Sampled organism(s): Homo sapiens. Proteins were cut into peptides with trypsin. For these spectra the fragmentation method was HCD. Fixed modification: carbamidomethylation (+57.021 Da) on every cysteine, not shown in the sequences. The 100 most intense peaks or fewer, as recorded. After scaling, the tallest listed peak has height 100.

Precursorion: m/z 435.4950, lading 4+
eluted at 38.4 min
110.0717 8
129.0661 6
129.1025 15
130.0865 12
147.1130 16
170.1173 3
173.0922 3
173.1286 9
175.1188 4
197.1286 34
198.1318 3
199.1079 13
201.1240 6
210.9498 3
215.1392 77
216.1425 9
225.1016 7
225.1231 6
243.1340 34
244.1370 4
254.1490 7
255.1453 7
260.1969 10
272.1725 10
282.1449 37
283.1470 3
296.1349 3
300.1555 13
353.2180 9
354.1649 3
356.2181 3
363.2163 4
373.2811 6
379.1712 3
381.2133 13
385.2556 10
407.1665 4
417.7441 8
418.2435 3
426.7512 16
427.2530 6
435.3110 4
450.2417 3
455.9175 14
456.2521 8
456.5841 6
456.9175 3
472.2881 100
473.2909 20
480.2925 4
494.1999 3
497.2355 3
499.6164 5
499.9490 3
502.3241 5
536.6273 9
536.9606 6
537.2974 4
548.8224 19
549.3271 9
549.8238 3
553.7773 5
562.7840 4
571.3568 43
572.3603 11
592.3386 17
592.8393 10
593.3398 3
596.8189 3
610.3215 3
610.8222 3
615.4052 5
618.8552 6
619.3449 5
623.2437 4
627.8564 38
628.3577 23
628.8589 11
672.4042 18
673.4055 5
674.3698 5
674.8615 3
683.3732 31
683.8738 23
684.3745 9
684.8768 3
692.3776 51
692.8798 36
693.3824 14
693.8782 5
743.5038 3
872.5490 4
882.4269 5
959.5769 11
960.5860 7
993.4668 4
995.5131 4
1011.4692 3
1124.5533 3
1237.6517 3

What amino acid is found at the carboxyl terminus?
Lysine (K)

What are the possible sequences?
LEIEASHSEKLELLK 99%

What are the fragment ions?
a2+	215.1392
y12++	692.3776
y11++	627.8564
y12++ iso1	692.8798
b2+	243.1340
y12-H2O++	683.3732
y12-H2O++ iso1	683.8738
y11++ iso1	628.3577
y9++	548.8224
y10++	592.3386
y1+	147.1130
y1-H2O+	129.1025
y12++ iso2	693.3824
y1-NH3+	130.0865
y8+	959.5769
y11++ iso2	628.8589
y2+	260.1969
y10++ iso1	592.8393
a2+ iso1	216.1425
y12-H2O++ iso2	684.3745
y9++ iso1	549.3271
imm(H)	110.0717
y8+ iso1	960.5860
b2-H2O+	225.1231
y3+	373.2811
y11-H2O++	618.8552
y5+	615.4052
b10-H2O++	553.7773
y13+++	499.6164
y4+	502.3241
y12++ iso3	693.8782
y11-NH3++	619.3449
y7+	872.5490
b10++	562.7840
b2+ iso1	244.1370
y8++	480.2925
b11-H2O++	610.3215
y10++ iso2	593.3398
b10+	1124.5533
b3+	356.2181
y13+++ iso1	499.9490
y6+	743.5038
int. ASH	296.1349
b11+	1237.6517
b11-H2O++ iso1	610.8222
y9++ iso2	549.8238
y12-H2O++ iso3	684.8768

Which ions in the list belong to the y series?
y1, y2, y3, y4, y5, y6, y7, y8, y9, y10, y11, y12 and y13.

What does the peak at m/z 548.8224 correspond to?
The identity of the m/z 548.8224 peak is y9++: the last 9 residues (HSEKLELLK), charge 2+.